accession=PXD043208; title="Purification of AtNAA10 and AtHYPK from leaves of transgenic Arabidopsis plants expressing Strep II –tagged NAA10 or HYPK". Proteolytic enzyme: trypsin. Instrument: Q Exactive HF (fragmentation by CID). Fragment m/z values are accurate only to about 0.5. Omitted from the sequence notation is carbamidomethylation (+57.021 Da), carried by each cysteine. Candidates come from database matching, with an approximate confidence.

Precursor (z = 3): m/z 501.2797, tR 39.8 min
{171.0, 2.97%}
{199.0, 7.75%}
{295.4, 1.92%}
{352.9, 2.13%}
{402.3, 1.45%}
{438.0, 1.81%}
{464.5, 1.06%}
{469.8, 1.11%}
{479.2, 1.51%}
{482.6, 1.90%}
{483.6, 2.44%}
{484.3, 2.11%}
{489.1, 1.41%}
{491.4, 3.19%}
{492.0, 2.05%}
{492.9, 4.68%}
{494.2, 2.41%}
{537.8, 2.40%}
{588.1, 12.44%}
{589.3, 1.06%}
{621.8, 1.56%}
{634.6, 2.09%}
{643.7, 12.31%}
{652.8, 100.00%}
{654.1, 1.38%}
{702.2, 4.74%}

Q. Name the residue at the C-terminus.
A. Residue: lysine (K).

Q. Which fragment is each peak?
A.
m/z 588.1: y12++
m/z 652.8: y13++ +E
m/z 702.2: y14++ +V
m/z 199.0: b2 +VV
m/z 492.9: y10-H2O++
m/z 643.7: y13-H2O++
m/z 171.0: a2

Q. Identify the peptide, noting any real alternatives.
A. VVETAQAVDGKAVSK, confident

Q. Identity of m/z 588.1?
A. The peak at m/z 588.1 comes from y12++, that is, the last 12 residues (TAQAVDGKAVSK), charge 2+.

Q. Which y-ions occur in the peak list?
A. y12, y13 and y14.

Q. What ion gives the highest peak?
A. The signal at m/z 652.8 is annotated y13++: the last 13 residues (ETAQAVDGKAVSK), charge 2+.